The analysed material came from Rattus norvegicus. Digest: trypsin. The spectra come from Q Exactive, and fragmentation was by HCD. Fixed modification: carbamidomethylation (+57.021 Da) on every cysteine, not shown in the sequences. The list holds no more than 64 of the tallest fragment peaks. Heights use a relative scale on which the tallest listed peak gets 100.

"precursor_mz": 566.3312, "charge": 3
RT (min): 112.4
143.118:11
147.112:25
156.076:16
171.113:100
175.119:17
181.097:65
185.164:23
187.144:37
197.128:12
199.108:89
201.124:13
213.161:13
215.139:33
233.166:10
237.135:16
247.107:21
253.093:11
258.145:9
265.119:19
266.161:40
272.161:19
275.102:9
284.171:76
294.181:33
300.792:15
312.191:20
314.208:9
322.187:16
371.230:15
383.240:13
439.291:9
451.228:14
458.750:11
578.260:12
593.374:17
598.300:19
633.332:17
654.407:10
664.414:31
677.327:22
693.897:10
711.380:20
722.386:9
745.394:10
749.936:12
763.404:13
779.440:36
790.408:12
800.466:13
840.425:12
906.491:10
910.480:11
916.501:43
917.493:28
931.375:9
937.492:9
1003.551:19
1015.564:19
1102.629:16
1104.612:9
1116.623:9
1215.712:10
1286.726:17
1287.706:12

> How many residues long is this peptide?
Residues: 16.

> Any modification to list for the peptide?
No.

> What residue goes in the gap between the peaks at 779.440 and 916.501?
The spacing of 137.061 matches histidine (H), whose residue mass is 137.059.

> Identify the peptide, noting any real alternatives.
PTIVTGLVHDAPIVHK - 0.99

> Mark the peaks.
y1 (147.112), a2 (171.113), b2-H2O (181.097), internal IV-CO (185.164), internal TI-CO (187.144), internal TI-H2O (197.128), b2 (199.108), internal VT (201.124), internal IV (213.161), internal TI (215.139), internal VH (237.135), internal HD (253.093), internal VTG (258.145), y2-H2O (266.161), internal TGL (272.161), y2 (284.171), b3-H2O (294.181), b3 (312.191), internal TIV (314.208), internal IVTG (371.230), y3 (383.240), y8++ (458.750), y5 (593.374), y6 (664.414), y14++ (749.936), y7 (779.440), y15++ (800.466), y8 (916.501), y9 (1015.564), b11 (1104.612), y12 (1286.726)

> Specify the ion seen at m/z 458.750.
m/z 458.750 corresponds to y8++, i.e. the last 8 residues (HDAPIVHK), charge 2+.

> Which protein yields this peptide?
Alpha-aminoadipic semialdehyde dehydrogenase (Aldh7a1, Q64057), residues 411 to 426.

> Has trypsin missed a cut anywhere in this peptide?
There are none.